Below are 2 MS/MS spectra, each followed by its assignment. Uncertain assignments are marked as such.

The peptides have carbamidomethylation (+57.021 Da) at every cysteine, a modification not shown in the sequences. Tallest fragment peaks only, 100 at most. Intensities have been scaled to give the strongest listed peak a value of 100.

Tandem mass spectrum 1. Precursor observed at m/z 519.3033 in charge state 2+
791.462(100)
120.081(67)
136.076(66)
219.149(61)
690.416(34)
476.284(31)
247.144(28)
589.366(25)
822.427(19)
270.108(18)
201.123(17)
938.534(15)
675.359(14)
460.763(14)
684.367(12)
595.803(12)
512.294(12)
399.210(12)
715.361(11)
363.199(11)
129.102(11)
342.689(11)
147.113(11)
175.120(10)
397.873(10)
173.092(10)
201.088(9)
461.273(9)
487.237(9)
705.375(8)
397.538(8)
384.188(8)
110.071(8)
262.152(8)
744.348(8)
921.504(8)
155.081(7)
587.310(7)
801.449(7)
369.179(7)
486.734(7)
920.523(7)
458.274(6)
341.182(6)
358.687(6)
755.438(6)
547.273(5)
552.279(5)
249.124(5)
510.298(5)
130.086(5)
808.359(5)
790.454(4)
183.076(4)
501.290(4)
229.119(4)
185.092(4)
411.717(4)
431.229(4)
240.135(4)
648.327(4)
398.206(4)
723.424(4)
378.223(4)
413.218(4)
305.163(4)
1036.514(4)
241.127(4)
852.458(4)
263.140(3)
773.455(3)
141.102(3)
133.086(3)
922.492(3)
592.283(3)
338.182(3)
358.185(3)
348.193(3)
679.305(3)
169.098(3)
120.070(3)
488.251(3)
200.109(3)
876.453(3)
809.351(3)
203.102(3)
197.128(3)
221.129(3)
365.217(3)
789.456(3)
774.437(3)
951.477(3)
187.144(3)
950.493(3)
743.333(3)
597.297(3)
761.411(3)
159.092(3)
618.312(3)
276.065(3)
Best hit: VFTTILTSR 99%
Modified residues: none
Intensity explained: 47%
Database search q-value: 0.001
Species: Mus musculus
Fragment ions: 175.12 -> y1 +R | 262.15 -> y2 +S | 363.20 -> y3 +T | 476.28 -> y4 +L | 589.37 -> y5 +I | 690.42 -> y6 +T | 791.46 -> y7 +T | 938.53 -> y8 +F | 247.14 -> b2 +VF | 348.19 -> b3 +T | 458.27 -> y4-H2O | 773.46 -> y7-H2O | 774.44 -> y7-NH3 | 920.52 -> y8-H2O | 921.50 -> y8-NH3 | 460.76 -> y8-H2O++ | 431.23 -> b4-H2O | 219.15 -> a2 | 510.30 -> p-H2O++ | 185.09 -> int TT-H2O | 203.10 -> int TT | 221.13 -> int FT-CO | 249.12 -> int FT | 120.08 -> imm. F

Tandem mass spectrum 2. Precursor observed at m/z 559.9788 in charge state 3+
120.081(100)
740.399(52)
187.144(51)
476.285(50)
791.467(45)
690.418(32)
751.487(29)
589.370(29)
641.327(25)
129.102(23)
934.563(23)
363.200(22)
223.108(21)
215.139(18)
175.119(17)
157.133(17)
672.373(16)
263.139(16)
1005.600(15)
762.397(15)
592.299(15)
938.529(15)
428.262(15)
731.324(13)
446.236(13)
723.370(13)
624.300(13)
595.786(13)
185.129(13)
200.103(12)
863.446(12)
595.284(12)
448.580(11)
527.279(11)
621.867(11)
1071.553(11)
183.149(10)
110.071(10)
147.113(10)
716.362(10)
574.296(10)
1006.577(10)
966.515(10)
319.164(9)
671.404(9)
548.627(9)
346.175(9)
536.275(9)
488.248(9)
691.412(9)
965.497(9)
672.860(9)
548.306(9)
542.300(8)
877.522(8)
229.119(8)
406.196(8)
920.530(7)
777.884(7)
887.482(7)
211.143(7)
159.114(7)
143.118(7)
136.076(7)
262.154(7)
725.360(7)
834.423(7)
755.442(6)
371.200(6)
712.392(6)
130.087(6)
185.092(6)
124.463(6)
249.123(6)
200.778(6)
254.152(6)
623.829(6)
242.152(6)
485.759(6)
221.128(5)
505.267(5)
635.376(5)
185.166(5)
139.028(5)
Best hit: no reliable match

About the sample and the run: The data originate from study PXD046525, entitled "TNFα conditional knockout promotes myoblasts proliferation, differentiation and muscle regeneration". Sample from Mus musculus. Recorded for this sample: material: primary myoblasts; genotype: floxed control (Tnf flox); time: 2 days differentiation; extract: nuclear protein fraction. Proteins were digested with trypsin. Spectra were recorded on Orbitrap Exploris 480 using HCD fragmentation.